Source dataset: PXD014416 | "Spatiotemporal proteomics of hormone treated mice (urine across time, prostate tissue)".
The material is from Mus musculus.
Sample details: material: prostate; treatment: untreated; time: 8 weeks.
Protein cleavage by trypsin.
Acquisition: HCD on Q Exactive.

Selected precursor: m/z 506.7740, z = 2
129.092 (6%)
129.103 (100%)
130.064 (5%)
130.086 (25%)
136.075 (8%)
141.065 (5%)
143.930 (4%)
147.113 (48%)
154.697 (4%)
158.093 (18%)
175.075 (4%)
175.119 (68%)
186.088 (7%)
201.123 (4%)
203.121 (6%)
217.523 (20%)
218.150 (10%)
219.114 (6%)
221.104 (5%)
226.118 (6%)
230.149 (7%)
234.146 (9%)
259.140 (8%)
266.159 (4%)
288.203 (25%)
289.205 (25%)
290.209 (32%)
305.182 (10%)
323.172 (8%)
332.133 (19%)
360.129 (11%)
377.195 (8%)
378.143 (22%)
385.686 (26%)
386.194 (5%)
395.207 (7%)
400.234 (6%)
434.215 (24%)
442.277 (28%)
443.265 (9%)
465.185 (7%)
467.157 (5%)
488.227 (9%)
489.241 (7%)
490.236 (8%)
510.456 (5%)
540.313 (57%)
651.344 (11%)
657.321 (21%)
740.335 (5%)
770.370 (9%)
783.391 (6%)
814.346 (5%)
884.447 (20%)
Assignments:
* 147.11 = y1
* 218.15 = y2
* 443.27 = y4
* 540.31 = y5
* 783.39 = y7
* 884.45 = y8
* 230.15 = b2
* 129.10 = y1-H2O
* 130.09 = y1-NH3
* 201.12 = y2-NH3
* 651.34 = y6-NH3
* 434.22 = y8-NH3 2+
* 323.17 = internal QPP
Candidate peptides:
1) KTDQPPQAK, 99%
Theoretical neutral mass: 1011.5349 Da
Error: -1.4 ppm
Explained intensity: 40%
Protein's organism: Mus musculus
Precursor neutral mass: 1011.533 Da
Stretches of unproven order: D3-Q4, P6-Q7